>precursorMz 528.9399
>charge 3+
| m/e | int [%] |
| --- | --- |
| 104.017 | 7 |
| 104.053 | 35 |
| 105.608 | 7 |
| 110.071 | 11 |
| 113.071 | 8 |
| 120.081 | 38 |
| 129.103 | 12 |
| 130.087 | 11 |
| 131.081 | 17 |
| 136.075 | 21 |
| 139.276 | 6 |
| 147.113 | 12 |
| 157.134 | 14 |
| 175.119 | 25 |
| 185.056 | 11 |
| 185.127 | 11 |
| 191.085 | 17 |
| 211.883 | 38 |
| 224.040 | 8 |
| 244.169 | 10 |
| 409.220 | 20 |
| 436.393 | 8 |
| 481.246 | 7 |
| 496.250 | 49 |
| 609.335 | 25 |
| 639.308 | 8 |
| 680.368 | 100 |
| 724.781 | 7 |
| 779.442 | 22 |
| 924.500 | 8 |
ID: GTTTSLNMVALSYAR 90%
Modifications: none
Share of listed intensity explained: 59%
Bond coverage: 6 of 14
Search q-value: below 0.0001
Peaks accounted for:
680.368  y6
496.250  y4
104.053  immonium M
175.119  y1
609.335  y5
779.442  y7
136.075  immonium Y
409.220  y3
131.081  a2
157.134  int AL-CO
185.127  int AL

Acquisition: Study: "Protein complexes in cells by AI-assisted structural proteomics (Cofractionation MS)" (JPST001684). Organism(s): Bacillus subtilis subsp. subtilis str. 168. Experimental condition: strain: 168. The peptides result from digestion with trypsin. Measured on Q Exactive.